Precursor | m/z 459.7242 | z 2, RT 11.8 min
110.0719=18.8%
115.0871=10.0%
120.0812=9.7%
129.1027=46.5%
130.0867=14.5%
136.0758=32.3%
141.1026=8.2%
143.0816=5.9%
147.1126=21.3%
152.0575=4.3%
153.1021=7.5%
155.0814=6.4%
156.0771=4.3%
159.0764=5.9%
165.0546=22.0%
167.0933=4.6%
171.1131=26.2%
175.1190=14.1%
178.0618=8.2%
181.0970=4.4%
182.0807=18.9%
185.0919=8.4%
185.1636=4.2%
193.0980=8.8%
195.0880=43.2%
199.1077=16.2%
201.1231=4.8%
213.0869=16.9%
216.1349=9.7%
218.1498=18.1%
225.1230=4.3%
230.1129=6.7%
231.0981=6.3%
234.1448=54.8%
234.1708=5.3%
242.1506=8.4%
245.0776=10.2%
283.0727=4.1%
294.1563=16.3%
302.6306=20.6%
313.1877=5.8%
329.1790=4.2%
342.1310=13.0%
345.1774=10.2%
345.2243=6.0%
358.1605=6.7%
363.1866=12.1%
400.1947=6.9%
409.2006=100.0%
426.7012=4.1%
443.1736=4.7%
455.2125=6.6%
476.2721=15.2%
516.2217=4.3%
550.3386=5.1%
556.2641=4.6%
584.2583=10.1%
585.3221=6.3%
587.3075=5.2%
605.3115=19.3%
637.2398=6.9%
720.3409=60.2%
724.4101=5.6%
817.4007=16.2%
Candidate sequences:
  TPDELESK	secure
PTMs: none; Molecular formula: C38H63N9O17; Share of listed intensity explained: 60%; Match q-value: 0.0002; Observed mass: 917.434 Da; Residues whose order the peaks leave open: none
Ions assigned:
y(1)-H2O 129.1027
y(1)-NH3 130.0867
y(1) 147.1126
a(2) 171.1131
b(2)-H2O 181.0970
internal PD-CO 185.0919
b(2) 199.1077
internal PD 213.0869
y(2)-H2O 216.1349
y(2) 234.1448
internal DE 245.0776
y(5)-H2O^2 294.1563
internal PDE 342.1310
y(3)-H2O 345.1774
internal DEL 358.1605
y(3) 363.1866
y(7)-H2O^2 400.1947
y(7)^2 409.2006
b(4) 443.1736
internal PDEL 455.2125
y(4) 476.2721
b(5) 556.2641
internal PDELE 584.2583
y(5)-H2O 587.3075
y(5) 605.3115
y(6) 720.3409
y(7) 817.4007

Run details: Peptides were generated by digestion with trypsin. Instrument: Q Exactive; fragmentation: HCD.